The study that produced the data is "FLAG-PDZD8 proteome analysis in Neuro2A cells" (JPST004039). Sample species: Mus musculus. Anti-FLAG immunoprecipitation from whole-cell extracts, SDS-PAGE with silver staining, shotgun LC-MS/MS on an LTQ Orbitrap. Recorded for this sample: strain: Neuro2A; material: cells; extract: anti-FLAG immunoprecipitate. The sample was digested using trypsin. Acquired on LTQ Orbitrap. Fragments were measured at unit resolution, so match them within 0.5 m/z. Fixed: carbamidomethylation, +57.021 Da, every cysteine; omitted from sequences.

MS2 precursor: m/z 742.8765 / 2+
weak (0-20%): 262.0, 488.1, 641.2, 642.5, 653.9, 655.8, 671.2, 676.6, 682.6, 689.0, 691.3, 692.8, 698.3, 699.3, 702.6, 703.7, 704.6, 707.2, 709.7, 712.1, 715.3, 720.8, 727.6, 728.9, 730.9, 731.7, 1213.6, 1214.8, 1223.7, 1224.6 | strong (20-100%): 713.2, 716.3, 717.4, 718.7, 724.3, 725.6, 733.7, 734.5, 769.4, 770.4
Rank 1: RDSELDKHLESR (high, 99%)
Mods: none
Chemical formula: C60H101N21O23
Monoisotopic mass: 1483.7379 Da
Explained intensity: 46%
Bonds covered: 5 of 11
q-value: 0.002
Protein match: Protein phosphatase 1B (Ppm1b, P36993)
Protein positions: 308-319
Organism: Mus musculus
Measured neutral mass: 1483.738 Da
Fragment ions:
262.0,y2
488.1,b4
641.2,y5
655.8,b11^2 or y11-18^2
698.3,b6-18
716.3,b6
717.4,b6 isotope
733.7,prec-18^2
769.4,y6
770.4,y6 isotope
1213.6,y10
1223.7,b10
1224.6,b10 isotope